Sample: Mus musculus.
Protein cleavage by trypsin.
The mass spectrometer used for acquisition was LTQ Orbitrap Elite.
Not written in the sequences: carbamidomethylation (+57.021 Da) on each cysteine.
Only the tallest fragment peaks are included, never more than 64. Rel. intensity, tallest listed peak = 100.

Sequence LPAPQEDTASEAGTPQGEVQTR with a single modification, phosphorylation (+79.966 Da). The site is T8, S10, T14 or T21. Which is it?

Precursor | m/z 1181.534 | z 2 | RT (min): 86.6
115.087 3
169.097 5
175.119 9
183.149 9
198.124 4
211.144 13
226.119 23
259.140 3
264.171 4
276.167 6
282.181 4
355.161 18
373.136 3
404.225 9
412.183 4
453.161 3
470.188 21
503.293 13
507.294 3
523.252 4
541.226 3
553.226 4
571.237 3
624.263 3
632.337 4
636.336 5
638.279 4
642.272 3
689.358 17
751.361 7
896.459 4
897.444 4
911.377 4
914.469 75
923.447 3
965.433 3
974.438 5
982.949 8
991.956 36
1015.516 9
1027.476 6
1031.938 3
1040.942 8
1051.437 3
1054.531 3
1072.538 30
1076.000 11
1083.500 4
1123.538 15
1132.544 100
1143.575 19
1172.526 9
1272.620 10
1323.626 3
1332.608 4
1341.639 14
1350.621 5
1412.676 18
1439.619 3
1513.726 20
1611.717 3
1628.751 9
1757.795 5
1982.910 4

b9 at 923.447 and y13 at 1439.619 can be explained by S10 but not by T8. Checked against y10 at 1072.538, y11 at 1143.575 and y12 at 1272.620: S10 fits, no fit for T14. y8 at 914.469, y10 at 1072.538 and y11 at 1143.575 will fit S10 but will not fit T21. Result: site S10, LPAPQEDTAS(+79.97)EAGTPQGEVQTR.

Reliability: 99%
Peak identities: 169.097 int(PA) | 175.119 y1 | 183.149 a2 | 198.124 int(PQ-CO) | 211.144 b2 | 226.119 int(PQ) | 259.140 y2-NH3 | 264.171 b3-H2O | 276.167 y2 | 282.181 b3 | 355.161 int(PQE) | 373.136 int(QED) | 404.225 y3 | 412.183 int(PQGE) | 470.188 int(PQED) | 503.293 y4 | 507.294 b5 | 523.252 int(PAPQE) | 571.237 int(PQEDT) | 632.337 y5 | 636.336 b6 | 638.279 int(PAPQED) | 642.272 int(PQEDTA) | 689.358 y6 | 751.361 b7 | 896.459 y8-H2O | 897.444 y8-NH3 | 914.469 y8 | 923.447 b9 | 991.956 y19-H3PO4++ | 1015.516 y9 | 1027.476 y20-H3PO4++ | 1031.938 y19-H2O++ | 1040.942 y19++ | 1054.531 y10-H2O | 1072.538 y10 | 1076.000 y21-H3PO4++ | 1132.544 p-H3PO4++ | 1143.575 y11 | 1172.526 p-H2O++ | 1272.620 y12 | 1341.639 y13-H3PO4 | 1350.621 b14-H3PO4 | 1412.676 y14-H3PO4 | 1439.619 y13 | 1513.726 y15-H3PO4 | 1628.751 y16-H3PO4 | 1757.795 y17-H3PO4 | 1982.910 y19-H3PO4